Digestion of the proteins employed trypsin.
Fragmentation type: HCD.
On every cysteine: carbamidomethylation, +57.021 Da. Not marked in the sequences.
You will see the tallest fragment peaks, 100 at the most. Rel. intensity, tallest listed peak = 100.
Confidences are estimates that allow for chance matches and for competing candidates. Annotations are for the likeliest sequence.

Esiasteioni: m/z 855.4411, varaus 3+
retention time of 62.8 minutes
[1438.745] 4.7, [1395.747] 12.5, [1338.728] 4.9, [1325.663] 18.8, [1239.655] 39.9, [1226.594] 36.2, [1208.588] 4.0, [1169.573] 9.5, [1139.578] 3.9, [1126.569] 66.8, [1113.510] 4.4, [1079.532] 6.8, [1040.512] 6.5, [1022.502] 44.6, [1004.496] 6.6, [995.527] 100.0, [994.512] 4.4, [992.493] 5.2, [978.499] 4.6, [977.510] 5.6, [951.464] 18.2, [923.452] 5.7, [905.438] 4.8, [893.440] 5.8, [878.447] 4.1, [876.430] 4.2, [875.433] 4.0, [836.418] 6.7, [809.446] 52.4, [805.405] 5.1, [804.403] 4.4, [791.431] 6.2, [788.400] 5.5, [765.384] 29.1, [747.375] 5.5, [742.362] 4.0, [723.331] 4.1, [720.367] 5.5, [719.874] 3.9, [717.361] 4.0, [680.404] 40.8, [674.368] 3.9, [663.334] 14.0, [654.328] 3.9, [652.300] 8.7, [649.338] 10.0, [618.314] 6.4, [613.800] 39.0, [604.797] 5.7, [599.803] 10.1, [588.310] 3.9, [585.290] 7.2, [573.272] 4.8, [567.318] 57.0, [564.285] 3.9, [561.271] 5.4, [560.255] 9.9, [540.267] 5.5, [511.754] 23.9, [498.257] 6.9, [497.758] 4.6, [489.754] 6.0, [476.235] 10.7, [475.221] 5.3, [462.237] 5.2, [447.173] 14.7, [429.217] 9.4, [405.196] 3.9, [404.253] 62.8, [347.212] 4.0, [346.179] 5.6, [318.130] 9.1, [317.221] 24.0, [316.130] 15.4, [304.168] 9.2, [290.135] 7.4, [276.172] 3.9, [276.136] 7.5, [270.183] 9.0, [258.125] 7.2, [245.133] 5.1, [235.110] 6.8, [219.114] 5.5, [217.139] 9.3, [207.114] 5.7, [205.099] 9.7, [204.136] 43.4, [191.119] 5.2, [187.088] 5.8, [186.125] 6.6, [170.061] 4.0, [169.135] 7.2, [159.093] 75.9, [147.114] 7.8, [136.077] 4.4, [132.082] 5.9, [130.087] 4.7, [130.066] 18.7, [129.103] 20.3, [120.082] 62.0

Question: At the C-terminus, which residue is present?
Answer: Lysine (K)

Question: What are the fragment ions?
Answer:
- y1, 147.114
- y2, 204.136
- y3, 317.221
- y4, 404.253
- y5, 567.318
- y6, 680.404
- y7, 809.446
- y8, 995.527
- y9, 1126.569
- y10, 1239.655
- y11, 1338.728
- y12, 1395.747
- b2, 235.110
- b6, 652.300
- b7, 765.384
- b8, 951.464
- b8²⁺, 476.235
- b9, 1022.502
- b9²⁺, 511.754
- b10, 1169.573
- b10²⁺, 585.290
- b11, 1226.594
- b11²⁺, 613.800
- b12, 1325.663
- b12²⁺, 663.334
- b13, 1438.745
- b13²⁺, 719.874
- b15²⁺, 878.447
- y1-H2O, 129.103
- y1-NH3, 130.087
- y2-H2O, 186.125
- y7-H2O, 791.431
- y8-H2O, 977.510
- y8-NH3, 978.499
- y8-NH3²⁺, 489.754
- b7-H2O, 747.375
- b9-H2O, 1004.496
- b11-H2O, 1208.588
- b11-H2O²⁺, 604.797
- b12-H2O²⁺, 654.328
- a2, 207.114
- a9, 994.512
- int. AF-CO, 191.119
- int. FG, 205.099
- int. LM-CO, 217.139
- int. AF, 219.114
- int. LM, 245.133
- int. WA, 258.125
- int. GVL, 270.183
- int. AFG, 276.136
- int. MW-CO, 290.135
- int. FGV, 304.168
- int. WE, 316.130
- int. MW, 318.130
- int. WAF, 405.196
- int. WEI, 429.217
- int. MWE, 447.173
- int. LMWE, 560.255
- imm F, 120.082
- imm Y, 136.077
- imm W, 159.093

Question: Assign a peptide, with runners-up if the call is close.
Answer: FSSKSDIWAFGVLMWEIYSLGK
ID confidence: firm

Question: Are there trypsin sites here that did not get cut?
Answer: 1 left uncut: after K4.

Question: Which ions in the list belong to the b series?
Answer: b2, b6, b7, b8, b9, b10, b11, b12, b13 and b15.